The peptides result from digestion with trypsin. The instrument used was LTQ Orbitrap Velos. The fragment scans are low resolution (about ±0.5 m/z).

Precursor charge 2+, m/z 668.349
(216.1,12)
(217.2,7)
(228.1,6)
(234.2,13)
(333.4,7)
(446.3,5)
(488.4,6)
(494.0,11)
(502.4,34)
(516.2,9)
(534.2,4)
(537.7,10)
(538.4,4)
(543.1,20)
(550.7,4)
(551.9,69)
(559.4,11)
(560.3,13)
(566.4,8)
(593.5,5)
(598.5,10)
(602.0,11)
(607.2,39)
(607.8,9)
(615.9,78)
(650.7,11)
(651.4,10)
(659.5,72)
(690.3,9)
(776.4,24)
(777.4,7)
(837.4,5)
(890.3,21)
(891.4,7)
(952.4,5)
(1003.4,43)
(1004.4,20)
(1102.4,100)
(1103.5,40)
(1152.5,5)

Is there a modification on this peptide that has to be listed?
Nope.

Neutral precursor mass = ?
1334.683 Da, obtained as 2 × (m/z − 1.00728).

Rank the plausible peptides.
TREEFLNLVQS
Reliability: very high, 99%

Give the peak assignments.
mz,ion
216.1,y2-H2O
234.2,y2
333.4,y3
446.3,y4
488.4,a4
502.4,b8++
516.2,b4
551.9,b9++
560.3,y5
615.9,b10++
659.5,precursor-H2O++
776.4,b6
777.4,b6 isotope
890.3,b7
891.4,b7 isotope
1003.4,b8
1004.4,b8 isotope
1102.4,b9
1103.5,b9 isotope

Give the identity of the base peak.
You are looking at b9 at m/z 1102.4, which corresponds to the first 9 residues (TREEFLNLV), charge 1+.